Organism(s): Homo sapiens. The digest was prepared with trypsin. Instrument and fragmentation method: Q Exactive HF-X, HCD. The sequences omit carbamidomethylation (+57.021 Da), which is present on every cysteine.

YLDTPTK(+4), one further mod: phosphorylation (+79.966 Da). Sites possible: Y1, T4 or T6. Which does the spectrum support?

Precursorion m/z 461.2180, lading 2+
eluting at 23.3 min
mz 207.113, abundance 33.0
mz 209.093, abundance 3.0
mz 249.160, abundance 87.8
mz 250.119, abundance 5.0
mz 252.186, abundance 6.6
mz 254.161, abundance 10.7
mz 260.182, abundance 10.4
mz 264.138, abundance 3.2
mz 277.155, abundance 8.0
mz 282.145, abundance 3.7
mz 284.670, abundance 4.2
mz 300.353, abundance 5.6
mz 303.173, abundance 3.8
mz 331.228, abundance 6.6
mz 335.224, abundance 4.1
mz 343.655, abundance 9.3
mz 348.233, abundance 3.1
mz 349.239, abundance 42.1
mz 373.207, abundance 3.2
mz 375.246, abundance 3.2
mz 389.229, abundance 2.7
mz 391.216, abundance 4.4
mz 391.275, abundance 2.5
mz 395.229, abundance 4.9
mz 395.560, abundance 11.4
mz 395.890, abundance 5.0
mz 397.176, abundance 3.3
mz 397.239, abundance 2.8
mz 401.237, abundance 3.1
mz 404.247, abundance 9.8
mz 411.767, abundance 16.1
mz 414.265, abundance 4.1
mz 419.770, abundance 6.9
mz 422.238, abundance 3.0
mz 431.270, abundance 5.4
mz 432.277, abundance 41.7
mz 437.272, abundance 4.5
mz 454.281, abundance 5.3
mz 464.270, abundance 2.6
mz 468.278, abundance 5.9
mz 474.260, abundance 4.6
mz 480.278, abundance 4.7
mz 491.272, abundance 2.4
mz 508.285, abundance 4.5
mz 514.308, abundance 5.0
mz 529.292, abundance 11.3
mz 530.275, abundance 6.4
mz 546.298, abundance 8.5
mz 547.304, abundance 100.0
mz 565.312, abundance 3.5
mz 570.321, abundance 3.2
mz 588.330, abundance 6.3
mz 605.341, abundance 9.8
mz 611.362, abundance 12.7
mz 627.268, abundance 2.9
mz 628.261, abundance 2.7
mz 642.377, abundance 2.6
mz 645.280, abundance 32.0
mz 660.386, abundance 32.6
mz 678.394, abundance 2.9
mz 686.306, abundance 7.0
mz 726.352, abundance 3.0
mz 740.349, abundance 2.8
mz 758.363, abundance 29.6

Site: T4. Peptide: YLDT(ph)PTK(+4). With the modification on T4 there is a fit to y2 at 252.186 and y3 at 349.239; with it on T6 there is not. T4 fits b2 at 277.155, y5 at 645.280 and y6 at 758.363; the alternative, Y1, fails to.

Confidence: 99%
Peaks accounted for:
547.304	y5-H3PO4
249.160	a2
349.239	y3
432.277	y4-H3PO4
660.386	y6-H3PO4
645.280	y5
758.363	y6
277.155	b2
331.228	y3-H2O
252.186	y2
627.268	y5-H2O
740.349	y6-H2O